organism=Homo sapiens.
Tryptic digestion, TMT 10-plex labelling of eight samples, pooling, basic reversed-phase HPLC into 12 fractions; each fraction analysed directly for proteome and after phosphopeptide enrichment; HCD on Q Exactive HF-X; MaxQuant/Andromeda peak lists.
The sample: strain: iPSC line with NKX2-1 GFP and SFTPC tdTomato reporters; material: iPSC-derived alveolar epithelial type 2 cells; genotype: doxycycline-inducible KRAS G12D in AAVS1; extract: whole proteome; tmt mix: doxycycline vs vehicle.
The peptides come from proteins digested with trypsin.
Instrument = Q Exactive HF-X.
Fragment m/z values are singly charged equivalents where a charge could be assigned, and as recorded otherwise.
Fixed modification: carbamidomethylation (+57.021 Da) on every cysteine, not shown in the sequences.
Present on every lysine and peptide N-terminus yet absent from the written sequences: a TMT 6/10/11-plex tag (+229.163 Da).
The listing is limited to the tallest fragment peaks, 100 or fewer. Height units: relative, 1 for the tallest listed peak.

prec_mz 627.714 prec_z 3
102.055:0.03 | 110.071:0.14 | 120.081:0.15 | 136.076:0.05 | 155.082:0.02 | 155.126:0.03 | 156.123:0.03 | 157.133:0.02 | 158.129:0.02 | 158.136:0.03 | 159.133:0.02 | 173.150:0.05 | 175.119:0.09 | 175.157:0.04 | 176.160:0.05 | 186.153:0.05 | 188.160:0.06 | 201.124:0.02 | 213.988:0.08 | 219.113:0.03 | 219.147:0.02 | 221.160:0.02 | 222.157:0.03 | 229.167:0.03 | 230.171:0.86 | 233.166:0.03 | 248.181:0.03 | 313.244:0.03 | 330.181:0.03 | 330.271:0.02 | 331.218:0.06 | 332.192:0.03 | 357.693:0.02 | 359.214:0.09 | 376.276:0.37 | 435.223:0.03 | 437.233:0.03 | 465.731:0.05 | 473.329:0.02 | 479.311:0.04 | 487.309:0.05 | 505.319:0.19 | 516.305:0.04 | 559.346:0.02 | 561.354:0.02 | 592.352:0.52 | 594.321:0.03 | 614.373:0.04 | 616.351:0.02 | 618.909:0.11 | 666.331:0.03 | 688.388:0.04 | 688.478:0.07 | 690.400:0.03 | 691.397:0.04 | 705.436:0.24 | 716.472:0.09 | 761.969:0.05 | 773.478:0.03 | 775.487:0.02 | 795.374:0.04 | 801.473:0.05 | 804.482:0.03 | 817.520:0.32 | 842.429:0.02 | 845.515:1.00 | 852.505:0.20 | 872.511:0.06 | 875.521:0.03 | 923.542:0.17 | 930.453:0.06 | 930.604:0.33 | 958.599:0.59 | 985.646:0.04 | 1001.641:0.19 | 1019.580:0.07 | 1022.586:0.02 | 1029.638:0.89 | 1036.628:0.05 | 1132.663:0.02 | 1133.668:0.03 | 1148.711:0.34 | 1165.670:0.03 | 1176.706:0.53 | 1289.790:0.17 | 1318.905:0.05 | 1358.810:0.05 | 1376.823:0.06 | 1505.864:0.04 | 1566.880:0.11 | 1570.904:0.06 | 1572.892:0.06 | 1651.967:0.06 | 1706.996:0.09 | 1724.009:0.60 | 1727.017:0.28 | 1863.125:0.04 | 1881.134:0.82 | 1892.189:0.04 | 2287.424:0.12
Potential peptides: {"EKEIAFLSEK": "99%"}
Modified residues: only the fixed ones; Molecular formula: C78[13C]12H148N15[15N]3O24; Calculated mass: 1880.1228 Da; Intensity explained: 70%; Protein match: Inhibitor of nuclear factor kappa-B kinase-interacting protein (IKBIP, Q70UQ0); Residues whose order the peaks leave open: none
Annotation: 102.06: Imm-E, 120.08: Imm-F, 201.12: int. LS, 219.11: int. AF, 230.17: whole tag, 331.22: a1, 359.21: b1, 376.28: y1, 487.31: y2-H2O, 505.32: y2, 592.35: y3, 688.48: a2, 705.44: y4, 716.47: b2, 761.97: y9++, 817.52: a3, 845.52: b3, 852.51: y5, 923.54: y6, 930.60: a4, 958.60: b4, 1001.64: a5, 1029.64: b5, 1036.63: y7, 1148.71: a6, 1165.67: y8, 1176.71: b6, 1289.79: b7, 1358.81: b8-H2O, 1376.82: b8, 1505.86: b9, 1881.13: precursor